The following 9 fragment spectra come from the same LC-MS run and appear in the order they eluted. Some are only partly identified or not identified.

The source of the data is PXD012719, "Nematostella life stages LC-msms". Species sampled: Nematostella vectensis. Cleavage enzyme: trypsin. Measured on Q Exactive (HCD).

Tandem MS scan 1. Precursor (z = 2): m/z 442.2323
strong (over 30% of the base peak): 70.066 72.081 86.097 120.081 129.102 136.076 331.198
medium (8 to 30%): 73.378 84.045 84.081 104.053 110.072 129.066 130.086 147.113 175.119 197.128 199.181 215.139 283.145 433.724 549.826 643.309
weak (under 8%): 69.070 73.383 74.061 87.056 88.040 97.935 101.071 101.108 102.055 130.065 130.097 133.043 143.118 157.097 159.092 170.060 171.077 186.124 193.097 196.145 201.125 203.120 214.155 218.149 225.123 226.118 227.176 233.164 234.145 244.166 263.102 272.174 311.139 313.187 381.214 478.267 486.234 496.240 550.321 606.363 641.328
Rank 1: EIYFPSK, fairly confident, 90%
Modified residues: none; Calculated mass: 882.4487 Da; Bond coverage: 5 of 6; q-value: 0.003; Residues the ladder does not order: E1-I2
Peak annotations: 70.066 is imm. P | 84.045 is imm. E-H2O | 84.081 is imm. K-NH3 | 86.097 is imm. L/I | 101.108 is imm. K | 102.055 is a1 | 120.081 is imm. F | 129.102 is y1-H2O | 130.086 is y1-NH3 | 136.076 is imm. Y | 147.113 is y1 | 215.139 is a2 | 225.123 is b2-H2O | 234.145 is y2 | 283.145 is internal YF-CO | 311.139 is internal YF | 313.187 is y3-H2O | 331.198 is y3 | 478.267 is y4 | 641.328 is y5

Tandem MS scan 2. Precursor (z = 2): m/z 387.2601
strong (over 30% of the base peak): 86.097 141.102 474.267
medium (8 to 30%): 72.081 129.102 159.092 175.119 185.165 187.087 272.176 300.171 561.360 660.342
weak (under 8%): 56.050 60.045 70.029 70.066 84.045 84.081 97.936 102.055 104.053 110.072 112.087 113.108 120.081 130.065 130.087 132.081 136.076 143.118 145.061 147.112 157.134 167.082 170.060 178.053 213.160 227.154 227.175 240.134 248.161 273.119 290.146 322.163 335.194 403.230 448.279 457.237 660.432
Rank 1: LVLLSTK, fairly confident, 95%
Modified residues: none; Calculated mass: 772.5058 Da; Bond coverage: 6 of 6; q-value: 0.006; Residues the ladder does not order: none
Peak annotations: 60.045 is imm. S | 72.081 is imm. V | 84.081 is imm. K-NH3 | 86.097 is imm. L/I | 129.102 is y1-H2O | 130.087 is y1-NH3 | 147.112 is y1 | 185.165 is a2 | 213.160 is b2 | 227.175 is internal LL | 248.161 is y2 | 272.176 is y5-H2O²⁺ | 335.194 is y3 | 448.279 is y4 | 561.360 is y5 | 660.432 is y6

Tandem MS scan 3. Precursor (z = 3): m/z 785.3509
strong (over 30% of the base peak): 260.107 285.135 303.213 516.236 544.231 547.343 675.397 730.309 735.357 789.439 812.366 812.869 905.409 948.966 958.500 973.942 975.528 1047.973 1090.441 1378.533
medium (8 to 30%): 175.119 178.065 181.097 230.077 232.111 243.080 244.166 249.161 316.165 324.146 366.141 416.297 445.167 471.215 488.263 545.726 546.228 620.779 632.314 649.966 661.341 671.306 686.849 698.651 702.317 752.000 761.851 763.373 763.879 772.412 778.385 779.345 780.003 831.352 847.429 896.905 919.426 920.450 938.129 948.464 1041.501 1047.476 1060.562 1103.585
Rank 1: not identified

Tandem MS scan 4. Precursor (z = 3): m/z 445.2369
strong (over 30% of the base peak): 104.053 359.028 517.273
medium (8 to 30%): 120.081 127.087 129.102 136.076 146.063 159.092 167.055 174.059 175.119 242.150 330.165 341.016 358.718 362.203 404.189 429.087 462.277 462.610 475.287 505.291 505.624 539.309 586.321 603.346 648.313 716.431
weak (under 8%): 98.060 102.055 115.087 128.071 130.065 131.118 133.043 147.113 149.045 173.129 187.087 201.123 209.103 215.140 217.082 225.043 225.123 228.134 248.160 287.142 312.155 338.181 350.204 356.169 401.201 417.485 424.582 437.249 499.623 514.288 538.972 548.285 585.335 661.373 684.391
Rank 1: unknown

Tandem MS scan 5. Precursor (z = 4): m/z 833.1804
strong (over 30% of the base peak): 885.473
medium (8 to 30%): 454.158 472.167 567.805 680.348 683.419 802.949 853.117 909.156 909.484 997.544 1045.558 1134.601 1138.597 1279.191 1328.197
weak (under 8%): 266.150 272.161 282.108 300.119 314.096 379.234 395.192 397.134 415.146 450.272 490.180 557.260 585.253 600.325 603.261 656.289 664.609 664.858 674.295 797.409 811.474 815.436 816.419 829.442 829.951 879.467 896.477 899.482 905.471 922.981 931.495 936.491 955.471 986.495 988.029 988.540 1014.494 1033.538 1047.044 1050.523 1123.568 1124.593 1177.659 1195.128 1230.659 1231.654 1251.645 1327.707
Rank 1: unassigned
A peptide near this m/z would explain some peaks: ESDTGLAPPALWDLAADKQTLHGEQPLQVAR (4+), giving 490.180 is b5 | 603.261 is b6 | 674.295 is b7 | 683.419 is y6 | 811.474 is y7 | 997.544 is y9 | 1134.601 is y10

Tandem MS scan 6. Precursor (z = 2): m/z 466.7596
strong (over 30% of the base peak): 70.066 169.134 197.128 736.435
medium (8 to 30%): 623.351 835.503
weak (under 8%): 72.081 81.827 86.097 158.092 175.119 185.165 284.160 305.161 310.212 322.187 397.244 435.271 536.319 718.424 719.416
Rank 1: VPSNRGFR, doubtful, 35%
Peak annotations: 70.066 is imm. P | 72.081 is imm. V | 158.092 is y1-NH3 | 169.134 is a2 | 175.119 is y1 | 197.128 is b2 | 284.160 is b3 | 305.161 is y2-NH3 | 322.187 is y2

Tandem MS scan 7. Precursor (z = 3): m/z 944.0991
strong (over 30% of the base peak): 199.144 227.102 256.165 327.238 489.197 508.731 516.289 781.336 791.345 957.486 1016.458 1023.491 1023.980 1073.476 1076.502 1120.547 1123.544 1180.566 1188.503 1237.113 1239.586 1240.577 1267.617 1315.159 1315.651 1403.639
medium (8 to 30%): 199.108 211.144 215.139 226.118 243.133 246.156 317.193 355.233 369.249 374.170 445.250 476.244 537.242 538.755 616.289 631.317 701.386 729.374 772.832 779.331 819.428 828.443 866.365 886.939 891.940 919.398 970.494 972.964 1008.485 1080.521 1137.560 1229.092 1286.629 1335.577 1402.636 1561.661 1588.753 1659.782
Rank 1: unknown

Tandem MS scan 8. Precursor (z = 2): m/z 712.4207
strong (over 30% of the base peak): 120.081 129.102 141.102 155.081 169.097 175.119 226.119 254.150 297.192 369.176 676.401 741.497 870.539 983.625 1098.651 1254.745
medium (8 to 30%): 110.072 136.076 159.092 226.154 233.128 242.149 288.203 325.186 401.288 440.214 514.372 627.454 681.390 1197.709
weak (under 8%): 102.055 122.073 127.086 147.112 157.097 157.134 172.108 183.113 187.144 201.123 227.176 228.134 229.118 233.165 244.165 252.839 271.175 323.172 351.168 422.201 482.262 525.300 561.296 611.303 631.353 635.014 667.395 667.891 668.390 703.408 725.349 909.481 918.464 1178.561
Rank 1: no confident match

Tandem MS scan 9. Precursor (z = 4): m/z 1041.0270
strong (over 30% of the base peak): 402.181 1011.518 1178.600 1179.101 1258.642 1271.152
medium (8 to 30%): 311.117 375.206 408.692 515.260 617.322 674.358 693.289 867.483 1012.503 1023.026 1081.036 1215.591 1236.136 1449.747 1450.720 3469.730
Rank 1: none found